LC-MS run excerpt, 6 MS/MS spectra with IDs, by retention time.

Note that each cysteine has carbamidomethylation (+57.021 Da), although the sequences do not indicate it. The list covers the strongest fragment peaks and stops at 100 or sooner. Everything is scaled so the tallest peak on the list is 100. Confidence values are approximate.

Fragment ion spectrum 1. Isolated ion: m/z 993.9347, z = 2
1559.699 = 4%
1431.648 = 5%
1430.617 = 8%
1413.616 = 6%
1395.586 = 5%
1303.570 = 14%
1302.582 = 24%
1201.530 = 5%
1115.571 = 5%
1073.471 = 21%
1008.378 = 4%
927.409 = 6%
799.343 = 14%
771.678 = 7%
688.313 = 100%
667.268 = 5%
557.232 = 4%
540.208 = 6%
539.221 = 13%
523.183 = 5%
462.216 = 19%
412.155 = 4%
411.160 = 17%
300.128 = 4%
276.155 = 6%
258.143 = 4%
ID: EGNQQQTQEQQPEGEEK
Posterior probability: 0.90
Elemental formula: C78H123N25O36 | Monoisotopic mass: 1985.8563 Da | Backbone bonds with an ion: 7 of 16 | Protein: Heat shock 70 kDa protein cognate 5 (A0A7M7LL53)
Marked peaks:
y2-H2O: 258.143
y2: 276.155
int. GNQ: 300.128
b4-H2O: 411.160
y4: 462.216
b5-H2O: 539.221
b5-NH3: 540.208
b5: 557.232
b6-H2O: 667.268
y6: 688.313
y7-NH3: 799.343
y8-NH3: 927.409
y9: 1073.471
y10: 1201.530
y11: 1302.582
y12-NH3: 1413.616
y12: 1430.617

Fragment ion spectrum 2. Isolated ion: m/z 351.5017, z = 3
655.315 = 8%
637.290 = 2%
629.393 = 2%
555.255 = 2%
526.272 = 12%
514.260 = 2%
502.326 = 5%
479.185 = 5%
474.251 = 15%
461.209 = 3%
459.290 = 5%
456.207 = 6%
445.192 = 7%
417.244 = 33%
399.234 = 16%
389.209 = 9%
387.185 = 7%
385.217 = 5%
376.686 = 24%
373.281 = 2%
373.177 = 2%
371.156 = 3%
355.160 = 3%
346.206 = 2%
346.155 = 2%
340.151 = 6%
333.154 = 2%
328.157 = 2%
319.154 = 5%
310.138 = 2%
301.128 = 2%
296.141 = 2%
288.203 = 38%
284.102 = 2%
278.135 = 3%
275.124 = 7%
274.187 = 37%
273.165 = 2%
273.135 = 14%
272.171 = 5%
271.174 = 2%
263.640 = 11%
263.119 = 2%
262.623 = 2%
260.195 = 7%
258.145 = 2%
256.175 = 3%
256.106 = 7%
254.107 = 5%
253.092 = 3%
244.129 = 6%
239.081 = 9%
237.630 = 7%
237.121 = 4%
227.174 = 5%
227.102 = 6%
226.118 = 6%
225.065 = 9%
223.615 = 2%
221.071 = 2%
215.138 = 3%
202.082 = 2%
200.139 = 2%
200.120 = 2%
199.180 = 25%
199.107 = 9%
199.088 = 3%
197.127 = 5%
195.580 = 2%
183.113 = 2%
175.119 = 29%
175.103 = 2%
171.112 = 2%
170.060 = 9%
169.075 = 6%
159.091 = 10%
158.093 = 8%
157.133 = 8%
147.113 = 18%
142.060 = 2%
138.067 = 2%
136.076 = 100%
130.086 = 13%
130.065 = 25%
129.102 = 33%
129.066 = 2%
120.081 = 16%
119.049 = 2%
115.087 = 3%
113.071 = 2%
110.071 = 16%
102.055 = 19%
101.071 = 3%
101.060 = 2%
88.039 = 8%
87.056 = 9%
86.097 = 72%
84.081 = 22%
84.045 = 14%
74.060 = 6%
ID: NWPEHDVR
Posterior probability: 0.99
Elemental formula: C46H65N15O14 | Monoisotopic mass: 1051.4835 Da | Backbone bonds with an ion: 6 of 7
Marked peaks:
E-H2O immonium: 84.045
a1: 87.056
D immonium: 88.039
E immonium: 102.055
H immonium: 110.071
y1-NH3: 158.093
W immonium: 159.091
y1: 175.119
y2-H2O: 256.175
y4(2+): 263.640
a2: 273.135
y2: 274.187
b2-NH3: 284.102
b2: 301.128
y5-H2O(2+): 319.154
y5(2+): 328.157
y6(2+): 376.686
y3: 389.209
y7-NH3(2+): 461.209
int. PEHD: 479.185
y4: 526.272
y5: 655.315

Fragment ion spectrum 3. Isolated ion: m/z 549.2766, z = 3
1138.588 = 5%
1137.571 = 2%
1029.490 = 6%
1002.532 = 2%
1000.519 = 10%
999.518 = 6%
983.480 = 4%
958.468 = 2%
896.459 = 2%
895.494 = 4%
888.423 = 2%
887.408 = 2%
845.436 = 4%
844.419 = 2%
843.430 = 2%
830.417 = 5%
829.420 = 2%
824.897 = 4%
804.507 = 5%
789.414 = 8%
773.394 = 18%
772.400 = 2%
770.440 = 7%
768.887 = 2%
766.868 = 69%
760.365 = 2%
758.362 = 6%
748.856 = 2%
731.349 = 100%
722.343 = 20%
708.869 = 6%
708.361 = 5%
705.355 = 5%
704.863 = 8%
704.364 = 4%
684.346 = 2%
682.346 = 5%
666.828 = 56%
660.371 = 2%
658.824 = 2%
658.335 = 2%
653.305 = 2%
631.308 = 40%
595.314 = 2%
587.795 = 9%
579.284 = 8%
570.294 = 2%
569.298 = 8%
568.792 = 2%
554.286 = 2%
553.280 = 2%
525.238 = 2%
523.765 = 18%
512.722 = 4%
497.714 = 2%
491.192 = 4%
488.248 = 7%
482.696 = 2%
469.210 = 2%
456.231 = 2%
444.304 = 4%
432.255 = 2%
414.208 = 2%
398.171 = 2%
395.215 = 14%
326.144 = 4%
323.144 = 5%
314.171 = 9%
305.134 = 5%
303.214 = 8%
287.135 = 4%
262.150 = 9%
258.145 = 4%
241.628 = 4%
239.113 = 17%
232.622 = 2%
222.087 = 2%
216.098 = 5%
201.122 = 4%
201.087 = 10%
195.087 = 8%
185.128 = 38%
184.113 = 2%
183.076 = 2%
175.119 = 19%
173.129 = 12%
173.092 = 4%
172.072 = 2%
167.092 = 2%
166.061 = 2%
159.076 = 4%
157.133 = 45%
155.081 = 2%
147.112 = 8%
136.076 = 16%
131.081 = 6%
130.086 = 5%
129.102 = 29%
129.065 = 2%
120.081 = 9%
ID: LAEASQAADESERIR
Posterior probability: 0.99
Elemental formula: C66H112N22O27 | Monoisotopic mass: 1644.8067 Da | Backbone bonds with an ion: 11 of 14
Marked peaks:
int. AS-CO: 131.081
a2: 157.133
int. AS: 159.076
int. AE-CO: 173.092
y1: 175.119
int. AE-H2O: 183.076
b2: 185.128
int. AE: 201.087
int. SQ: 216.098
int. ASQ: 287.135
b3: 314.171
y6(2+): 395.215
y3: 444.304
y8(2+): 488.248
y9(2+): 523.765
y10-NH3(2+): 579.284
y10(2+): 587.795
y11(2+): 631.308
y5: 660.371
y12(2+): 666.828
y13-H2O(2+): 722.343
y13(2+): 731.349
y14(2+): 766.868
y6-NH3: 772.400
y6: 789.414
y9-NH3: 1029.490

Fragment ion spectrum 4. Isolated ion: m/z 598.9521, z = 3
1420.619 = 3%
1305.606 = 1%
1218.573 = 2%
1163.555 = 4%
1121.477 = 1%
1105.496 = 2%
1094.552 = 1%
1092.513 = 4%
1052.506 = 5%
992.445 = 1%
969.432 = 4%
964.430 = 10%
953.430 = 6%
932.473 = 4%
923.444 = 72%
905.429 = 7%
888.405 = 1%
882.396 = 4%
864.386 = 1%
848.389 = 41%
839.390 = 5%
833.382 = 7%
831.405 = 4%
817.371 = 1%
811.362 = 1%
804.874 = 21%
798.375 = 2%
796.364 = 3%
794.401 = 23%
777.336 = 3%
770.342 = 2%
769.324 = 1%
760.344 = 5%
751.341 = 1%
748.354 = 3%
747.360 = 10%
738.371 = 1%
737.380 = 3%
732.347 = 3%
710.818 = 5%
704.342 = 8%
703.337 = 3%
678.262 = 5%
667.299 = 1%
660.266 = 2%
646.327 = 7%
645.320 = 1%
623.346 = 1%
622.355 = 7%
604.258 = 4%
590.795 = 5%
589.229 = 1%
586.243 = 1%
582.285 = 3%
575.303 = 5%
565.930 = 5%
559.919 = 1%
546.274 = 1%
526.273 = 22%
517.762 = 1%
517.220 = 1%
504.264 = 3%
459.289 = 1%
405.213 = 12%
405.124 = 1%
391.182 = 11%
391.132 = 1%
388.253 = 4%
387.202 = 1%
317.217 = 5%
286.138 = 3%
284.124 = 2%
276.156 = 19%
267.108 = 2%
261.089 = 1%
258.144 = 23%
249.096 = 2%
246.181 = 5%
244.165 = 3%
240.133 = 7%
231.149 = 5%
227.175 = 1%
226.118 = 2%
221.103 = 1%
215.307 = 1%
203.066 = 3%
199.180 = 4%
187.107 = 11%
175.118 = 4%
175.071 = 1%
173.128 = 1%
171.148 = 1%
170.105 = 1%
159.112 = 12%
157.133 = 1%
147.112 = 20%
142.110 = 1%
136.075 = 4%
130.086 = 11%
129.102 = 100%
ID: VSDSDKAKMEEAIDEK
Posterior probability: 0.99
Elemental formula: C73H123N19O31S | Monoisotopic mass: 1793.8353 Da | Backbone bonds with an ion: 14 of 15 | Protein: Delta-aminolevulinic acid dehydratase (100120866, A0A7M7G5S9)
Marked peaks:
y1-H2O: 129.102
y1-NH3: 130.086
y1: 147.112
a2: 159.112
b2: 187.107
y2-H2O: 258.144
y2: 276.156
b3-H2O: 284.124
y3: 391.182
int. SDSD: 405.124
y4: 504.264
y15(3+): 565.930
y5: 575.303
y10(2+): 582.285
y11(2+): 646.327
b7: 703.337
y6: 704.342
y13(2+): 747.360
b14-H2O(2+): 751.341
b14(2+): 760.344
y14-NH3(2+): 796.364
y14(2+): 804.874
b8: 831.405
y7: 833.382
y15-H2O(2+): 839.390
y15(2+): 848.389
y8: 964.430
y9: 1092.513
y10: 1163.555
Further peaks fit a co-eluting peptide: FKEGDYAAAVK (2+), giving y2 246.181, y3 317.217, y4 388.253, b3 405.213, y5 459.289, y6 622.355, y7 737.380, y8 794.401, b7 811.362, b8 882.396, y9 923.444, b9 953.430, b10 1052.506

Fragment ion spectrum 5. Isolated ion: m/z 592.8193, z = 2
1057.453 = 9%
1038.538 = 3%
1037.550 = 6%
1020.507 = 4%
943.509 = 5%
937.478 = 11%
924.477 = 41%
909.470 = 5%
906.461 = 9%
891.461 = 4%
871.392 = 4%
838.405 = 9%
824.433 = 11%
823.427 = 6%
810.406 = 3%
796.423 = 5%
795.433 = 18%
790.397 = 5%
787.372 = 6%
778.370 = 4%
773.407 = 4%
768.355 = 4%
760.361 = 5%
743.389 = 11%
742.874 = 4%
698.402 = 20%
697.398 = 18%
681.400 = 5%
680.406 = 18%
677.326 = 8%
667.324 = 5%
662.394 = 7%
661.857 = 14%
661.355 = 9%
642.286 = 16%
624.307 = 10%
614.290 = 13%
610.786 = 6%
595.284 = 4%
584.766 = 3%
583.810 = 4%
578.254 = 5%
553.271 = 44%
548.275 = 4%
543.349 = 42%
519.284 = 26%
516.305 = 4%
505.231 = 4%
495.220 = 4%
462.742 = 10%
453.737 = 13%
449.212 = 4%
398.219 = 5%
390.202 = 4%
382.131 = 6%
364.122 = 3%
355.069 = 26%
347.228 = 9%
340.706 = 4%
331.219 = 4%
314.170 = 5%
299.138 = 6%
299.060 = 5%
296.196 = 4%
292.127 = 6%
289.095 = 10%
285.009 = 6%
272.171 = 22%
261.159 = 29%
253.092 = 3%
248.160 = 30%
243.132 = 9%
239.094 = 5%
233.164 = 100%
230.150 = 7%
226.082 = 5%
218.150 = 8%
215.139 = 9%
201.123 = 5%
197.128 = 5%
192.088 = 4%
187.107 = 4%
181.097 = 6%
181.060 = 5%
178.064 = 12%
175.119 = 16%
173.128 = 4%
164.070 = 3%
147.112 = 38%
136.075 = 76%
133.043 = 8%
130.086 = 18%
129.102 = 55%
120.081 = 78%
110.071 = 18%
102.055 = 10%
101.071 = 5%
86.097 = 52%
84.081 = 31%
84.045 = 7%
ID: FLEDHPVVTK
Posterior probability: 0.99
Elemental formula: C55H85N13O16 | Monoisotopic mass: 1183.6237 Da | Backbone bonds with an ion: 8 of 9 | Protein: cystathionine gamma-lyase (100116486, A0A7M7G3L7)
Marked peaks:
E-H2O immonium: 84.045
K-NH3 immonium: 84.081
L/I immonium: 86.097
E immonium: 102.055
H immonium: 110.071
F immonium: 120.081
y1-H2O: 129.102
y1-NH3: 130.086
y1: 147.112
int. VT-CO: 173.128
int. PV: 197.128
int. VT: 201.123
int. LE-CO: 215.139
y2-H2O: 230.150
a2: 233.164
int. LE: 243.132
y2: 248.160
int. DH: 253.092
b2: 261.159
int. PVV: 296.196
y6(2+): 340.706
y3: 347.228
b3: 390.202
y7(2+): 398.219
int. DHPV: 449.212
y8-H2O(2+): 453.737
y8(2+): 462.742
int. LEDH: 495.220
b4: 505.231
y9(2+): 519.284
y5: 543.349
precursor-H2O(2+): 583.810
a5: 614.290
b5: 642.286
y6-H2O: 662.394
y6: 680.406
y7: 795.433
b7: 838.405
y8-H2O: 906.461
y8: 924.477
b8: 937.478
b9-H2O: 1020.507
y9: 1037.550

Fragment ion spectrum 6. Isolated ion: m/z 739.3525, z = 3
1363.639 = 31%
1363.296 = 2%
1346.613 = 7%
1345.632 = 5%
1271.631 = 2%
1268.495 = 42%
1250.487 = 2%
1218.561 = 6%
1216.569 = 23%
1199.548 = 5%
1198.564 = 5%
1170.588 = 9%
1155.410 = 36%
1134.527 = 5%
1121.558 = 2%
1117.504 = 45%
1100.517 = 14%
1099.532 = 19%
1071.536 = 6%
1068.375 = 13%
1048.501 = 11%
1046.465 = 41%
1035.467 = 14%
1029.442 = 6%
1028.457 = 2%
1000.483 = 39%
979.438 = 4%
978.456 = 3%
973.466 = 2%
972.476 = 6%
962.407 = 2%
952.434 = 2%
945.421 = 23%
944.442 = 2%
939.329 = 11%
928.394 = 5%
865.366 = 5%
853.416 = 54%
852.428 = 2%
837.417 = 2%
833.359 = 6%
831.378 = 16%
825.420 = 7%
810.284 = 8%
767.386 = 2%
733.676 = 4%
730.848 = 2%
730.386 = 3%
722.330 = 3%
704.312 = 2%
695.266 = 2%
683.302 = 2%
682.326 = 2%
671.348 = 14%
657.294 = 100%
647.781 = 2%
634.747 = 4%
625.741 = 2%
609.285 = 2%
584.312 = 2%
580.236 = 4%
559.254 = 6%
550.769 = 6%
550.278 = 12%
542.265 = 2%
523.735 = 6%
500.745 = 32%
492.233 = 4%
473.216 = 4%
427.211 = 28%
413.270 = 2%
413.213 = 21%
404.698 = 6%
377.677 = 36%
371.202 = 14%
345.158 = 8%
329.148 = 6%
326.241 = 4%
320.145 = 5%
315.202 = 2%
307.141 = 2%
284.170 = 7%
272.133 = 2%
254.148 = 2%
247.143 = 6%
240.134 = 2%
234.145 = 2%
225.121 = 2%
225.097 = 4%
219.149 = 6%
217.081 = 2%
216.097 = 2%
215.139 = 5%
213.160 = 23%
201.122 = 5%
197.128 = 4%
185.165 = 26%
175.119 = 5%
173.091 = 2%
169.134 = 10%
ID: DRPSSNPVFVATNCSNVSHK
Posterior probability: 0.99
Elemental formula: C92H146N30O32S | Monoisotopic mass: 2215.0440 Da | Backbone bonds with an ion: 14 of 19
Marked peaks:
int. PV-CO: 169.134
int. AT: 173.091
int. PV: 197.128
int. TN: 216.097
int. VF-CO: 219.149
int. SH: 225.097
int. VF: 247.143
b2: 272.133
y2: 284.170
b6-H2O(2+): 320.145
b6(2+): 329.148
y3: 371.202
b7(2+): 377.677
b8(2+): 427.211
y8(2+): 473.216
b9-NH3(2+): 492.233
b9(2+): 500.745
y9(2+): 523.735
b10(2+): 550.278
y10(2+): 559.254
y5: 584.312
b6: 657.294
y6: 671.348
y12(2+): 682.326
precursor-NH3(3+): 733.676
a8: 825.420
y7: 831.378
b8: 853.416
y8-NH3: 928.394
y8: 945.421
b9: 1000.483
y9-H2O: 1028.457
y9-NH3: 1029.442
b19(2+): 1035.467
y9: 1046.465
y10: 1117.504
b11: 1170.588
y11-H2O: 1198.564
y11-NH3: 1199.548
y11: 1216.569
b12: 1271.631
y12-H2O: 1345.632
y12-NH3: 1346.613
y12: 1363.639

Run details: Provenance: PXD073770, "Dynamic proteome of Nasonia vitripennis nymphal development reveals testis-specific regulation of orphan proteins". Species sampled: Nasonia vitripennis. Digest: trypsin. MS used: Q Exactive HF.